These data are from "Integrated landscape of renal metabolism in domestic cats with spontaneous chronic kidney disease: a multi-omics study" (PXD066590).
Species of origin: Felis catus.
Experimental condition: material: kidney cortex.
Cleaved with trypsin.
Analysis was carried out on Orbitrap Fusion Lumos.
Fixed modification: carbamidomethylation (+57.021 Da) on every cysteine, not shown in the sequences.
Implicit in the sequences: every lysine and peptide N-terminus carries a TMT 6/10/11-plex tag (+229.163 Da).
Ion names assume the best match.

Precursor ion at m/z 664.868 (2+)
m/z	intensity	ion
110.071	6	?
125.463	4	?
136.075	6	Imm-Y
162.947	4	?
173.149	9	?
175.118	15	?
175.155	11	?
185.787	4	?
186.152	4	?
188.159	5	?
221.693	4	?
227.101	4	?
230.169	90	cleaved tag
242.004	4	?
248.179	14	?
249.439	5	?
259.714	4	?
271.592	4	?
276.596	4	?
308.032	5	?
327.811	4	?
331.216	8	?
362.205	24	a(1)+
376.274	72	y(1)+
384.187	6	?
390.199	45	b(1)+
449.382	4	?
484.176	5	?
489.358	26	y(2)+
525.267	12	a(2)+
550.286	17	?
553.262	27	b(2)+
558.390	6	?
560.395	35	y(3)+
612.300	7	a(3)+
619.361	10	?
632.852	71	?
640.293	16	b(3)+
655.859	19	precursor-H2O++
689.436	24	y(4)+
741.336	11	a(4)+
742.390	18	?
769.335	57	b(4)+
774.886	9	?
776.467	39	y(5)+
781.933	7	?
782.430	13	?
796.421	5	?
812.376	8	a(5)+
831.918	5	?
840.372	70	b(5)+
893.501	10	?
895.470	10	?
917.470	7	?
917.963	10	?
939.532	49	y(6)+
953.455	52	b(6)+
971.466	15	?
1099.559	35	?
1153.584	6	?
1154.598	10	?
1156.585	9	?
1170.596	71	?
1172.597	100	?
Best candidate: CYSEAIK
Certainty: near certain, 99%
Mods: only the fixed ones
Calculated mass: 1327.7212 Da
Cleavages seen: 6 of 6
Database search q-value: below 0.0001
Source protein: Stress-induced-phosphoprotein 1 (STIP1, A0ABI8AM07)
Measured neutral mass: 1327.721 Da
Residues the ladder does not order: none